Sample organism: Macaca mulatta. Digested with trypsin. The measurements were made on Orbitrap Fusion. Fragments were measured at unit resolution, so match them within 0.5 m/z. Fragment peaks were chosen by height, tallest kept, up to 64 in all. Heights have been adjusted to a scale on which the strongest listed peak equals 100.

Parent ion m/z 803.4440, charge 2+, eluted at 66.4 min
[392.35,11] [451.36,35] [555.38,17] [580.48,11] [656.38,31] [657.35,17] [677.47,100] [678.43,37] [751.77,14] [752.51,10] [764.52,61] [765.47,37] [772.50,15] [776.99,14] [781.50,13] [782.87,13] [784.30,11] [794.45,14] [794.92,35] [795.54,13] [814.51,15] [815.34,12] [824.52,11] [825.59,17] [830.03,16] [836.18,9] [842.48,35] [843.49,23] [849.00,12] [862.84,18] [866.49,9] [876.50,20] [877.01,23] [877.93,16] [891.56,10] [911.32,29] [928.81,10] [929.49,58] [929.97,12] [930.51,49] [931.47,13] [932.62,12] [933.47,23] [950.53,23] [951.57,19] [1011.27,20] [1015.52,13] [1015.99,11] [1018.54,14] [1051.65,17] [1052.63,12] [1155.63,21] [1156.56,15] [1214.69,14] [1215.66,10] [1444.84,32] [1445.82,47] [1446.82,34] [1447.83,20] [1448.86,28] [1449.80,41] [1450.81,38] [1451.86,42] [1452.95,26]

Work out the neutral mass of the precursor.
1604.873 Da, obtained as 2 × (m/z − 1.00728).

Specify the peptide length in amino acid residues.
8 residues in total.

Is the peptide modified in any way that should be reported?
Yes. Present: a TMTpro tag on the N-terminus and a TMTpro tag on K8.

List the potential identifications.
(tmtpro)-SYTWSPEK(tmtpro)
Reliability: high

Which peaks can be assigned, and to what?
y(1): 451.36
y(2): 580.48
y(3): 677.47
y(4): 764.52
y(5): 950.53
y(6): 1051.65
y(7): 1214.69
b(1): 392.35
b(2): 555.38
b(3): 656.38
b(4): 842.48
b(5): 929.49
b(7): 1155.63
b(4)-H2O: 824.52
a(4): 814.51
prec-H2O²⁺: 794.45
b(3) 13C: 657.35
y(3) 13C: 678.43
y(4) 13C: 765.47
b(4) 13C: 843.49
y(6) 13C: 1052.63
b(7) 13C: 1156.56
y(7) 13C: 1215.66

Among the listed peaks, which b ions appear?
b1, b2, b3, b4, b5 and b7.

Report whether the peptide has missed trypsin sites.
None.